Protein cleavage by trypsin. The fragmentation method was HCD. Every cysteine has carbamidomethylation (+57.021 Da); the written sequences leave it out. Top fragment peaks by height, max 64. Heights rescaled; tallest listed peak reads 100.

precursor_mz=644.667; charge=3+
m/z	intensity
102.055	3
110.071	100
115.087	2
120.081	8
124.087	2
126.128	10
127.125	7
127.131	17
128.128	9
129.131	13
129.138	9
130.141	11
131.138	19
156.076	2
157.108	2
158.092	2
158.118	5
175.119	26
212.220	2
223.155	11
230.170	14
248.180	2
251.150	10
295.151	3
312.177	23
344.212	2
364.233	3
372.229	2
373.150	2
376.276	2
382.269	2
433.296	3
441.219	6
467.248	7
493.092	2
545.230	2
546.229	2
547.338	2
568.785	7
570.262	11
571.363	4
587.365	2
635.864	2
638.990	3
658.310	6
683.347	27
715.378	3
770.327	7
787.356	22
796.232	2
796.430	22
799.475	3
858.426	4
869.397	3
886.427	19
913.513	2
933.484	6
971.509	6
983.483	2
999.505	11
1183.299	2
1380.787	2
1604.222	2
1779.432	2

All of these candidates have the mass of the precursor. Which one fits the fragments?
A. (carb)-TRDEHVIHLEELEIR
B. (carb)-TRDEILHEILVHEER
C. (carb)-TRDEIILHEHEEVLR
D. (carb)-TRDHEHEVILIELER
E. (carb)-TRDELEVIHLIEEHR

Result: E, (carb)-TRDELEVIHLIEEHR.

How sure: almost certain, 99%
Assignments: 102.055 (Imm-E), 110.071 (Imm-H), 157.108 (y1-H2O), 158.092 (y1-NH3), 175.119 (y1), 223.155 (internal IH-CO), 251.150 (internal IH), 295.151 (y2-NH3), 312.177 (y2), 364.233 (internal IHL), 441.219 (y3), 467.248 (y7^2), 545.230 (b4), 568.785 (b9^2), 570.262 (y4), 638.990 (precursor-NH3^3), 658.310 (b5), 683.347 (y5), 770.327 (b6-NH3), 787.356 (b6), 796.430 (y6), 858.426 (a7), 869.397 (b7-NH3), 886.427 (b7), 933.484 (y7), 971.509 (a8), 999.505 (b8)